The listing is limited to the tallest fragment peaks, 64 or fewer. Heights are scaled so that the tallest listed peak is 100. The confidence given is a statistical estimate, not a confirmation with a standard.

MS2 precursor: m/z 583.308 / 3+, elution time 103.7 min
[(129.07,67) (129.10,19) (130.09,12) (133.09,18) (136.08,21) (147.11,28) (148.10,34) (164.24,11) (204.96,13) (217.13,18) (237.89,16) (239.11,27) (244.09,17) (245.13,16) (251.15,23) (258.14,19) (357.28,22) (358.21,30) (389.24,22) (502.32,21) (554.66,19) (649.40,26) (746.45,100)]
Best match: GADMIHTYLPFLLEK, high
Theoretical neutral mass: 1746.9015 Da; Explained intensity: 78%; Bonds covered: 7 of 14; Observed mass: 1746.902 Da
Ions assigned:
* 129.07 = b2
* 129.10 = y1-H2O
* 130.09 = y1-NH3
* 136.08 = imm(Y)
* 147.11 = y1
* 217.13 = int. MI-CO
* 239.11 = int. HT
* 244.09 = b3
* 245.13 = int. MI
* 251.15 = int. IH
* 258.14 = y2-H2O
* 358.21 = int. LPF
* 389.24 = y3
* 502.32 = y4
* 649.40 = y5
* 746.45 = y6

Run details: Recorded for this sample: organism: Helicobacter pylori. Digest: trypsin.